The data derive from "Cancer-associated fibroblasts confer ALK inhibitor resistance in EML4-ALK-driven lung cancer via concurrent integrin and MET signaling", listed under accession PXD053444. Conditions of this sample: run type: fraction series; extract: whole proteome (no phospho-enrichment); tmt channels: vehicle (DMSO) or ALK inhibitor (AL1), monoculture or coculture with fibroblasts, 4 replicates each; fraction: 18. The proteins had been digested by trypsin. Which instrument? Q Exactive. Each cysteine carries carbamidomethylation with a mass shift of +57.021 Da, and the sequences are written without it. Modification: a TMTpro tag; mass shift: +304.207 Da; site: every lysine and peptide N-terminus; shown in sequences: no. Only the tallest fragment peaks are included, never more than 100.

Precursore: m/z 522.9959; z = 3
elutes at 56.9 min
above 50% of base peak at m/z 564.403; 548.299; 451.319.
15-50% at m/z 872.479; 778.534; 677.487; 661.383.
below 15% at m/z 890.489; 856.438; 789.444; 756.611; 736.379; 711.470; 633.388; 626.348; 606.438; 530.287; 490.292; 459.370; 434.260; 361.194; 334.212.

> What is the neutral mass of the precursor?
From (m/z − 1.00728) × 3 we get 1565.966 Da.

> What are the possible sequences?
ENIQTLLK
ID confidence: near certain

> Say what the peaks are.
434.260 is b1 | 451.319 is y1 | 530.287 is b2-H2O | 548.299 is b2 | 564.403 is y2 | 633.388 is a3 | 661.383 is b3 | 677.487 is y3 | 778.534 is y4 | 789.444 is b4 | 872.479 is b5-H2O | 890.489 is b5

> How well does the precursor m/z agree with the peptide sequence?
Computed m/z 522.9952, giving +1.3 ppm error.

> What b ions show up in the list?
b1, b2, b3, b4 and b5.

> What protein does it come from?
Ankycorbin (RAI14, Q9P0K7), residues 836 to 843.